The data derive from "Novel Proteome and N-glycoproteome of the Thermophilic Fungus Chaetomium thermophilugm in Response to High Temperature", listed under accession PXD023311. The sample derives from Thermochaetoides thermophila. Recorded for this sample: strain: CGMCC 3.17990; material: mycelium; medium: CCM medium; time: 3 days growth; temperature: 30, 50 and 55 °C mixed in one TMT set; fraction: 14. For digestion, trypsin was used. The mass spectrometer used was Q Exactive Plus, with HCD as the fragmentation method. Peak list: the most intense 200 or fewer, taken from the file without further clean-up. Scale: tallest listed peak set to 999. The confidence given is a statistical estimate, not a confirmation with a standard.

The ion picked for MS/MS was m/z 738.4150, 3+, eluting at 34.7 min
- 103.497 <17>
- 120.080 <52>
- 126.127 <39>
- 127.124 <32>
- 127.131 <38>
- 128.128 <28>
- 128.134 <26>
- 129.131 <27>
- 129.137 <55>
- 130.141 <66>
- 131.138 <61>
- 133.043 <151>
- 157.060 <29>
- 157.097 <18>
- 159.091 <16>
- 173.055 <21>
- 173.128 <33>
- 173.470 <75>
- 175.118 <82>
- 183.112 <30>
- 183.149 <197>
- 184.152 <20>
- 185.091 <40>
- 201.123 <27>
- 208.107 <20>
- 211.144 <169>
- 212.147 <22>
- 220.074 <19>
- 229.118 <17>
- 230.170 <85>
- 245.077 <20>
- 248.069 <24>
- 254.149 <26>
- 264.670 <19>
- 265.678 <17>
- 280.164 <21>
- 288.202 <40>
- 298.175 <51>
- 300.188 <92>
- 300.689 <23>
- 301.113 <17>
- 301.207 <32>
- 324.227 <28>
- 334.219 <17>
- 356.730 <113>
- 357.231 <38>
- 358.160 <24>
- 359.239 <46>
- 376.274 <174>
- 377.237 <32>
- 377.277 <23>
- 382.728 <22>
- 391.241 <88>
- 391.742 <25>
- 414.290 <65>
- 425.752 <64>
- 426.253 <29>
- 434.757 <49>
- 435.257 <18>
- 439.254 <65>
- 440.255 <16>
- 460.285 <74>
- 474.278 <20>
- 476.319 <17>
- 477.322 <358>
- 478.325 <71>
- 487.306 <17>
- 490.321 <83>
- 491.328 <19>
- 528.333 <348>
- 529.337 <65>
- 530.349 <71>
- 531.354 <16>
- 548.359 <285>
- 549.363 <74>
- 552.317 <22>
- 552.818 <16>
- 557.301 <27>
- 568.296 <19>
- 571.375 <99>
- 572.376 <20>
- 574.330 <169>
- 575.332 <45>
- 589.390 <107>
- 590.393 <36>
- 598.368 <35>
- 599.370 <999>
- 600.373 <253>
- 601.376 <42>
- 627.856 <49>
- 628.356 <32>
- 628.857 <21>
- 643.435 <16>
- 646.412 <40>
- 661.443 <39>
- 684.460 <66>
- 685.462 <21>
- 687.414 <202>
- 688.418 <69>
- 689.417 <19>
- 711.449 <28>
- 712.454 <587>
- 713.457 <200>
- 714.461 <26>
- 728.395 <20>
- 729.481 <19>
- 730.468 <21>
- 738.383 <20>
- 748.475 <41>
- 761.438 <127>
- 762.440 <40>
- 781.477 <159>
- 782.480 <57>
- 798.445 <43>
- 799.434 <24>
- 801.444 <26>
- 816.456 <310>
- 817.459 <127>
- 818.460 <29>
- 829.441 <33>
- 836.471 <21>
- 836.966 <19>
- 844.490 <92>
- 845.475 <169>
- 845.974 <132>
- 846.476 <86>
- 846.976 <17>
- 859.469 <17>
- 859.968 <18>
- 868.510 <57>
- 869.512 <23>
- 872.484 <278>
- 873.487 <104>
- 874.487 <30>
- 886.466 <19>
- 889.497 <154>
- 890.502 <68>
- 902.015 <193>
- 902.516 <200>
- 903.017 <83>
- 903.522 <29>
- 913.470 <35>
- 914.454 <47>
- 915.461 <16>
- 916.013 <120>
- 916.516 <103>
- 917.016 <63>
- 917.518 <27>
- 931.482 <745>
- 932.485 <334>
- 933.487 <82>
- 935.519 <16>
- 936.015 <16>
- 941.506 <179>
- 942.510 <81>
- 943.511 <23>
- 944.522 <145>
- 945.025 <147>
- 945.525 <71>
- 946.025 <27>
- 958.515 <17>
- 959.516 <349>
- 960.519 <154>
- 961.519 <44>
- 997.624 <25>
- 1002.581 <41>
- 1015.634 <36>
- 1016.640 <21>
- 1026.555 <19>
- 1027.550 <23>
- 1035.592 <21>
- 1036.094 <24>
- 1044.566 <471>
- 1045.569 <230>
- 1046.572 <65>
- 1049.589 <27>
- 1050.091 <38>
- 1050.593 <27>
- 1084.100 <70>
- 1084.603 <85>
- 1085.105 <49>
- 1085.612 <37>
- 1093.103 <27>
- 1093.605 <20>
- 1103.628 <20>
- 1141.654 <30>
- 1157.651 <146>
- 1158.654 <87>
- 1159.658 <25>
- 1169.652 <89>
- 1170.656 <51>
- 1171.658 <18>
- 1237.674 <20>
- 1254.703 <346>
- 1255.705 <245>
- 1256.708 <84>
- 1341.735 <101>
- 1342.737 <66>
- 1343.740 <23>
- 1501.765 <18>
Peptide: [+229.1629]-ALNALC[+57.0215]SPLIDELNTALR
Est. probability: 90%
Modified residues: a TMT 6/10/11-plex tag on the N-terminus and carbamidomethylation on C6; Elemental formula: C93[13C]4H166N25[15N]O30S; Error: +6.5 ppm; Matched intensity: 64%; Cleavages seen: 17 of 17; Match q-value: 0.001; Species: Chaetomium thermophilum; Observed mass: 2212.223 Da; Order not fixed by the main ion series: none
Peak identities:
ion	m/z
b4	599.370
y8	931.482
b5	712.454
y9	1044.566
b7	959.516
b3	528.333
y11	1254.703
y8 isotope	932.485
y7	816.456
b6	872.484
b4 isotope	600.373
y11 isotope	1255.705
y9 isotope	1045.569
y6	687.414
b5 isotope	713.457
int PL-CO	183.149
b7-H2O	941.506
int PL	211.144
y5	574.330
b7 isotope	960.519
imm. C(cam)	133.043
y10	1157.651
y7 isotope	817.459
b6 isotope	873.487
y12	1341.735
a4	571.375
a6	844.490
b9	1169.652
y10 isotope	1158.654
cleaved tag	230.170
y11 2nd isotope	1256.708
y1	175.118
y8 2nd isotope	933.487
b7-H2O isotope	942.510
y4	460.285
y6 isotope	688.418
y12 isotope	1342.737
reporter	130.141
a5	684.460
b2	414.290
int PLID	439.254
b3 isotope	529.337
y9 2nd isotope	1046.572
reporter	131.138
reporter	129.137
b9 isotope	1170.656
int SPL	298.175
y11^2+	627.856
y8-NH3	914.454
y3	359.239
y5 isotope	575.332
b7 2nd isotope	961.519
y7-H2O	798.445
b4 2nd isotope	601.376
y2	288.202
int SP	185.091
reporter	126.127
reporter	127.131
y8-H2O	913.470
b1	301.207
y11^2+ isotope	628.356
reporter	127.124
a9	1141.654
b6 2nd isotope	874.487
y7 2nd isotope	818.460
reporter	128.128
int PLI	324.227
y5-NH3	557.301
int ID-CO	201.123
reporter	129.131
reporter	128.134
b5 2nd isotope	714.461
y10 2nd isotope	1159.658
y7-NH3	799.434
int IDE	358.160
int C[+57.0215]S	248.069
b7-H2O 2nd isotope	943.511
y9-H2O isotope	1027.550
y12 2nd isotope	1343.740
int PL isotope	212.147
int SPL-H2O	280.164
a5 isotope	685.462
y11^2+ 2nd isotope	628.857
a4 isotope	572.376
int PL-CO isotope	184.152
y11-NH3	1237.674
int DE	245.077
int PLIDE	568.296
y9-H2O	1026.555
int C[+57.0215]S-CO	220.074
y6 2nd isotope	689.417
int SP-CO	157.097
b9 2nd isotope	1171.658
y13	1501.765
int ID	229.118
int PLID isotope	440.255
y8-NH3 isotope	915.461